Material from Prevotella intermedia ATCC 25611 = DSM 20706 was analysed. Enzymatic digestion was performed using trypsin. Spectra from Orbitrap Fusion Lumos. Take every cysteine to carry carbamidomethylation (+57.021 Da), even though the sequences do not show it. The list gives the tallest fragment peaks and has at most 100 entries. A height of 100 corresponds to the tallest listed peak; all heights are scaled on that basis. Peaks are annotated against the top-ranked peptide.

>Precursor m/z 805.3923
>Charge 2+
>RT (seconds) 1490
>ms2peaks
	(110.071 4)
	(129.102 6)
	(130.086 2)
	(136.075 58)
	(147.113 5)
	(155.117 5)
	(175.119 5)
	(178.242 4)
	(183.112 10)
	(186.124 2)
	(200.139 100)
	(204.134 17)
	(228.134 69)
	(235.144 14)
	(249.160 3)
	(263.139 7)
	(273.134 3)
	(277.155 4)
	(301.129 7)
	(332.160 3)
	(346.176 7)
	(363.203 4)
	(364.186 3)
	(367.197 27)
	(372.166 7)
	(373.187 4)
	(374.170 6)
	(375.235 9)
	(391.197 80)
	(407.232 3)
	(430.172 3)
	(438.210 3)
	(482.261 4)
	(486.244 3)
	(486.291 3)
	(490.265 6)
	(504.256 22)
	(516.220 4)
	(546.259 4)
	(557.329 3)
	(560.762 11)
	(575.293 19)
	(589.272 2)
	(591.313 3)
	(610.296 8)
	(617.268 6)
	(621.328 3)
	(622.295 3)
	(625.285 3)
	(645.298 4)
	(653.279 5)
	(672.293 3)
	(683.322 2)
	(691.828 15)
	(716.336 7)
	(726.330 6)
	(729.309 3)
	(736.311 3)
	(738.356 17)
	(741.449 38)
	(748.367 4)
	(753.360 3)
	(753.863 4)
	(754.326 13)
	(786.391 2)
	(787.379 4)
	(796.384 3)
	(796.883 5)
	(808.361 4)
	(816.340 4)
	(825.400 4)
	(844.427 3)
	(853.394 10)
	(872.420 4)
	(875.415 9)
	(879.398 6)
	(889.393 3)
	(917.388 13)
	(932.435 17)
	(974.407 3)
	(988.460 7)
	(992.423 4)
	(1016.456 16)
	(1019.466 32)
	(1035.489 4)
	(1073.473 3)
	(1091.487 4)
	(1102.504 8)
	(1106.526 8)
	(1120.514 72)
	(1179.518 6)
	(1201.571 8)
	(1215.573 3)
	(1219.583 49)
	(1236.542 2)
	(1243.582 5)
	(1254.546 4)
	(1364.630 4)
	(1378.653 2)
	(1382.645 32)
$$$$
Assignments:
110.07 → H immonium
129.10 → y1-H2O
130.09 → y1-NH3
136.08 → Y immonium
147.11 → y1
186.12 → y2-H2O
200.14 → a2
204.13 → y2
228.13 → b2
235.14 → internal-YV-CO
249.16 → internal-LY-CO
263.14 → internal-YV
273.13 → internal-HY-CO
277.16 → internal-LY
301.13 → internal-HY
346.18 → internal-YVT-H2O
363.20 → a3
364.19 → internal-YVT
367.20 → y3
372.17 → internal-HYA
373.19 → b3-H2O
374.17 → b3-NH3
391.20 → b3
438.21 → y7++
486.24 → y4-H2O
490.27 → b4
504.26 → y4
560.76 → y10++
575.29 → y5
591.31 → b5
610.30 → y11++
622.30 → b11++
691.83 → y12++
738.36 → y6
748.37 → y13++
796.38 → precursor-H2O++
796.88 → precursor-NH3++
844.43 → a8
872.42 → b8
875.42 → y7
932.44 → y8
1019.47 → y9
1035.49 → b9
1102.50 → y10-H2O
1106.53 → b10
1120.51 → y10
1201.57 → y11-H2O
1219.58 → y11
1243.58 → b11
1364.63 → y12-H2O
1382.65 → y12
Peptide call: NLYVTSGHYAHYGK
Reliability: very high
Modified residues: none
Formula: C74H104N20O21
Source protein: Threonine--tRNA ligase (thrS, A0A0S3UHV0)
Position in protein: 304-317
Species: Prevotella intermedia
Neutral mass: 1608.770 Da
Residues the ladder does not order: none